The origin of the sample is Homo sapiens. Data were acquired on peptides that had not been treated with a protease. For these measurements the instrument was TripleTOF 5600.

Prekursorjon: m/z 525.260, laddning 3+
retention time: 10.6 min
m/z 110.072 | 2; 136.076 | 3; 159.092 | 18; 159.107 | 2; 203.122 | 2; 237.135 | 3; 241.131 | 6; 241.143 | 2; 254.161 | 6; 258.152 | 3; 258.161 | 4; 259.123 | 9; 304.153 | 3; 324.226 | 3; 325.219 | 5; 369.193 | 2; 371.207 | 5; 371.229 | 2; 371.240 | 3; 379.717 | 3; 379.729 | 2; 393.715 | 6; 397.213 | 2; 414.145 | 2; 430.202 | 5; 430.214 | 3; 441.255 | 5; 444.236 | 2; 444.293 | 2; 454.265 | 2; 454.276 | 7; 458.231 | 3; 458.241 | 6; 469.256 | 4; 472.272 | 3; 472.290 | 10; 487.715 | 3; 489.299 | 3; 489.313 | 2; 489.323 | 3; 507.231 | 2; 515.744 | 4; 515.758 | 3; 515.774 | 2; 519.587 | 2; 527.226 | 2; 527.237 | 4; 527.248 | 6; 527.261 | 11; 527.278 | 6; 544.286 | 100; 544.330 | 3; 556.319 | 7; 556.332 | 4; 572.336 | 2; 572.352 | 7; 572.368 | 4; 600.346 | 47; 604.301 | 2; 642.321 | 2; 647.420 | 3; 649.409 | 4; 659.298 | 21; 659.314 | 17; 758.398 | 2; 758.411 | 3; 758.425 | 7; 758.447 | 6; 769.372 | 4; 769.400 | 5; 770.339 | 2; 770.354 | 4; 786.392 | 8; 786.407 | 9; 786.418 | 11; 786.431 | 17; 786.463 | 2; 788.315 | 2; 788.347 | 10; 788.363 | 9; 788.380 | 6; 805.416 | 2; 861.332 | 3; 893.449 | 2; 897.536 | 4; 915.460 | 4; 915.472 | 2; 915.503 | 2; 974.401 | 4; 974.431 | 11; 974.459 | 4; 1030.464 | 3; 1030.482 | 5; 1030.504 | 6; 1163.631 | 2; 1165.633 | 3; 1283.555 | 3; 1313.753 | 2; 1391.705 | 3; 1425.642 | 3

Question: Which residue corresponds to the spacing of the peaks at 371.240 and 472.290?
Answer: The gap is 101.050, which matches threonine (T), residue mass 101.048.

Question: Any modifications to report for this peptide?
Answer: No, none to report.

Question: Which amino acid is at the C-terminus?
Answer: G, that is, glycine.

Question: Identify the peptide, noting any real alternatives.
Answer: TRITQWEDPRSQG, 99%

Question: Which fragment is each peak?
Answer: 159.09 [Imm-W], 241.13 [b2-NH3], 254.16 [internal PR], 258.15 [b2], 369.19 [internal DPR], 371.24 [b3], 393.72 [b6++], 430.20 [y4-NH3], 444.29 [a4], 454.28 [b4-H2O], 458.24 [b7++], 469.26 [internal PRSQ], 472.29 [b4], 487.72 [y8++], 507.23 [b8-NH3++], 515.76 [b8++], 519.59 [p-NH3+++], 527.26 [y5-NH3], 544.29 [y5], 572.35 [a5], 600.35 [b5], 642.32 [b10++], 659.31 [y6], 758.43 [a6], 769.40 [b6-NH3], 770.34 [y7-H2O], 786.43 [b6], 788.35 [y7], 915.47 [b7], 974.43 [y8], 1030.50 [b8]